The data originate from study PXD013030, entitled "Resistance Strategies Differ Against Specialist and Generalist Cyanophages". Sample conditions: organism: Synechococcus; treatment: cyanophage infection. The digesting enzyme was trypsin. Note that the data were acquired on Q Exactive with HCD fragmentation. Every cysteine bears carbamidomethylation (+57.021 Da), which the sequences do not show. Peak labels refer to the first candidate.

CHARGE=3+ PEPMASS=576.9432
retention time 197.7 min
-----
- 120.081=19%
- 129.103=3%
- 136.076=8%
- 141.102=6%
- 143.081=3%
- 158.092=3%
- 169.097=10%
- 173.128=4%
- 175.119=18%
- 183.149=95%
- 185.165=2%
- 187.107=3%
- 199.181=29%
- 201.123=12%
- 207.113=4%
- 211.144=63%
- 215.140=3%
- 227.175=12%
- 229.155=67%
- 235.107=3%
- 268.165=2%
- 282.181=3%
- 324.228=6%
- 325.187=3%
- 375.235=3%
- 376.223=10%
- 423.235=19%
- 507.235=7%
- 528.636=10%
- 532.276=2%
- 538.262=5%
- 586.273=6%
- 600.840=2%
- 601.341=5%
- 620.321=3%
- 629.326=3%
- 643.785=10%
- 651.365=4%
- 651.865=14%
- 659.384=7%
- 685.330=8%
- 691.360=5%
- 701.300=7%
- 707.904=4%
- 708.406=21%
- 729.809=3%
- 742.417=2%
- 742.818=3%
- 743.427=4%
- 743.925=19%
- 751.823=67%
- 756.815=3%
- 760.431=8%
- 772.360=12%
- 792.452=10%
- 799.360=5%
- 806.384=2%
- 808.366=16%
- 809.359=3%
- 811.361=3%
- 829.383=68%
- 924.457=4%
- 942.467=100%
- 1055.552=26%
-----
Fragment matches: y1-NH3 = 158.092, y1 = 175.119, a2 = 199.181, b2 = 227.175, y4 = 507.235, y10++ = 586.273, y5 = 620.321, y11++ = 643.785, y6 = 691.360, y12++ = 701.300, y13-H2O++ = 742.818, y13++ = 751.823, y14-H2O++ = 799.360, y7 = 806.384, y14++ = 808.366
Suggested sequence: LLTDDITEDALNSMR + a sodium ion in place of a proton (+21.982 Da) (site open), probability 90%
Precursor neutral mass: 1727.808 Da